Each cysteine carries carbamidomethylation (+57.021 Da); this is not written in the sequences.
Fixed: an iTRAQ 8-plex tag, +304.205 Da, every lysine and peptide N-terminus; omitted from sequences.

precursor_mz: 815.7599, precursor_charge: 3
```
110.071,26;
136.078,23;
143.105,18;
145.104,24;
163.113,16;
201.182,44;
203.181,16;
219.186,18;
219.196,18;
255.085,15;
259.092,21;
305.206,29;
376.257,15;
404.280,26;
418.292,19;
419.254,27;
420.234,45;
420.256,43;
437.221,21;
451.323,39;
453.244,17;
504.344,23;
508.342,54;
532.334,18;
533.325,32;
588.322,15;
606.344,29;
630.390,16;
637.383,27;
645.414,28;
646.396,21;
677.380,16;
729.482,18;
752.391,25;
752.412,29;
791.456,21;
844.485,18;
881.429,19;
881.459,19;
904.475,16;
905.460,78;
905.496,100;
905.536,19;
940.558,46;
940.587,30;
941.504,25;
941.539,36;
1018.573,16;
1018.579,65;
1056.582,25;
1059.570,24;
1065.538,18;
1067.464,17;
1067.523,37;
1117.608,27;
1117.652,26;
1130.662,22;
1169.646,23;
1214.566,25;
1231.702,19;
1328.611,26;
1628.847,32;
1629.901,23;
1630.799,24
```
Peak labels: 451.323 (y1), 508.342 (y2), 637.383 (y3), 752.412 (y4), 881.459 (y5), 1067.523 (y7), 1214.566 (y8), 1328.611 (y9), 420.234 (b1), 606.344 (b3), 677.380 (b4), 905.496 (b6), 1018.573 (b7), 1117.652 (b8), 1231.702 (b9), 588.322 (b3-H2O)
Top hit: N[Deamidated]SVALDIVNFGEEDEGK 98%
Mods: deamidation on N1
Chemical formula: C92[13C]14H169N25[15N]2O38
Calculated monoisotopic mass: 2444.2532 Da
Precursor error: +1.9 ppm
Explained intensity: 30%
Precursor neutral mass: 2444.258 Da
Residues the ladder does not order: S2-V3, L5-D6, G11-E12

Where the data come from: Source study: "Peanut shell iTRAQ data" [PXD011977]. The sample comes from Arachis hypogaea. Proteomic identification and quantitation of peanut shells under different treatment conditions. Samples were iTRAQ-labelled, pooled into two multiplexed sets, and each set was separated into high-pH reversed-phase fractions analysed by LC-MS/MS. Conditions of this sample: run type: fraction series; material: shell; extract: high-pH reversed-phase peptide fraction; itraq channels: mixed treatment conditions. The enzyme used for digestion was trypsin. Acquisition was done on TripleTOF 5600.